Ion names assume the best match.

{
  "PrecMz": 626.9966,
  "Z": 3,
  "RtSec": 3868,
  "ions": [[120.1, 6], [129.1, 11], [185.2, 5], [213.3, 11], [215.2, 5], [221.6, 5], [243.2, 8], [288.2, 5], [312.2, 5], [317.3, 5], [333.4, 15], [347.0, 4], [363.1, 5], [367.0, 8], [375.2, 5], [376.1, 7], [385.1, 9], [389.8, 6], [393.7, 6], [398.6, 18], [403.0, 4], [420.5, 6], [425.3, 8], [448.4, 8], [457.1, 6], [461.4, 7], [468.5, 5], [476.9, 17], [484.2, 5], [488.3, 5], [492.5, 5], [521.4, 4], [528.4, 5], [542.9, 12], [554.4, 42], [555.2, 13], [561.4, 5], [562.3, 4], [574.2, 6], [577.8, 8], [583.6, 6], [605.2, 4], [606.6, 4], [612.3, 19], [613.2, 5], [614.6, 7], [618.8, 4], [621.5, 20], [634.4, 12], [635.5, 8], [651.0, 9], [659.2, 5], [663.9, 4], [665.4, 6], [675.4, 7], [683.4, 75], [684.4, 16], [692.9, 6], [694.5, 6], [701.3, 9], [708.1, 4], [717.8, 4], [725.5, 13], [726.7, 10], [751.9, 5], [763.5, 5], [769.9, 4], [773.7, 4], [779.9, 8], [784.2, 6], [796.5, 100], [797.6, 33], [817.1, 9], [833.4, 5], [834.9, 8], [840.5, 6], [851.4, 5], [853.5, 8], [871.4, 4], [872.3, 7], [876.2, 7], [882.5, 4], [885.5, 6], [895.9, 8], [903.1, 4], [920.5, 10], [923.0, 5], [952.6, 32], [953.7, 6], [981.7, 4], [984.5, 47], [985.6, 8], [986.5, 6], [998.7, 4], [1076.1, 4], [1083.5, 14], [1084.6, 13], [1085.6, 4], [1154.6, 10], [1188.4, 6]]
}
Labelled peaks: {"y3^2": 213.3, "y2": 312.2, "b8^2 or y6^2": 398.6, "y3": 425.3, "y8^2": 476.9, "y4": 554.4, "y4 13C": 555.2, "y10^2": 577.8, "b6": 612.3, "b6 13C": 613.2, "y11^2": 634.4, "y5-18": 665.4, "y5": 683.4, "y5 13C": 684.4, "b7": 725.5, "y6 or b8": 796.5, "y16^2": 876.2, "y8": 952.6, "y8 13C": 953.7, "b10": 984.5, "b10 13C": 985.6, "y10": 1154.6}
Proposed peptide: KPDGDVLAMGVIEEIHR
How sure: 99%
Mods: none | Elemental formula: C81H135N23O26S | Share of listed intensity explained: 47% | Bond coverage: 9 of 16 | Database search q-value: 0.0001 | Source protein: Fructose-1,6-bisphosphate aldolase (fba, A0A1S1NYK5) | Position in protein: 206-222 | Protein's organism: Methylorubrum extorquens

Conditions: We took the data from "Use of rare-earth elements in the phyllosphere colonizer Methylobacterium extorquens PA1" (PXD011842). The sample was prepared from Methylorubrum extorquens PA1. Conditions of this sample: strain: PA1; material: bacterial cells. Enzyme used for proteolysis: trypsin. Setup: Orbitrap Fusion, HCD. Fragment m/z values are accurate only to about 0.5.